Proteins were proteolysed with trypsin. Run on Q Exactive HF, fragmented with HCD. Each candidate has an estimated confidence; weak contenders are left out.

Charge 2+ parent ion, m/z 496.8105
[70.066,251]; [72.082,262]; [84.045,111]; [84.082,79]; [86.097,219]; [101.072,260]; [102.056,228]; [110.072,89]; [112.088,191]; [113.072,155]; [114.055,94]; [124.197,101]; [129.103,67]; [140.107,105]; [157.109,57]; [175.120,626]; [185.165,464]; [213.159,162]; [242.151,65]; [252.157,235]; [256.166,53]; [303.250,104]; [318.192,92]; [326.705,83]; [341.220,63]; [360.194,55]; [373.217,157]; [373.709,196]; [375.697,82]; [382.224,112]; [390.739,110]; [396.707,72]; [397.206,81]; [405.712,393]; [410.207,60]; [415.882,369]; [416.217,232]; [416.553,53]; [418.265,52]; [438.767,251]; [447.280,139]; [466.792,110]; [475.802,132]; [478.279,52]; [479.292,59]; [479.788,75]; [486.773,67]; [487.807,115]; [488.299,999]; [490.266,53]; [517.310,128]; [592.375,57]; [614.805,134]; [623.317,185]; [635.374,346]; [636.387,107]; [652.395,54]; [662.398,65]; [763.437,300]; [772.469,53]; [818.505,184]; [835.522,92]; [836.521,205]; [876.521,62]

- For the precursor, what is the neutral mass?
  991.606 Da, i.e. (m/z − 1.00728) × 2.

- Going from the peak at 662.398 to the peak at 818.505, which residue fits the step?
  That is a gap of 156.107, so it matches arginine (R) (residue mass 156.101).

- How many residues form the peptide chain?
  The peptide has 7 residues.

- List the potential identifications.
  VLQHK[+56.0262]RR (fairly confident, 90%)

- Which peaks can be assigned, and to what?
  precursor-NH3++ (488.30); y1 (175.12); a2 (185.17); y4-NH3 (635.37); y5-NH3 (763.44); imm. V (72.08); imm. Q (101.07); y6-NH3++ (438.77); imm. L/I (86.10); imm. R-NH3 (112.09); b6 (818.51); b2 (213.16); y6++ (447.28); precursor-H2O++ (487.81); y5-NH3++ (382.22); imm. Q-NH3 (84.05); y5++ (390.74); y4-NH3++ (318.19); imm. H (110.07); y4++ (326.71); b5 (662.40); int(LQ) (242.15); b3 (341.22); y6-NH3 (876.52); y1-H2O (157.11); y4 (652.40); b4 (478.28)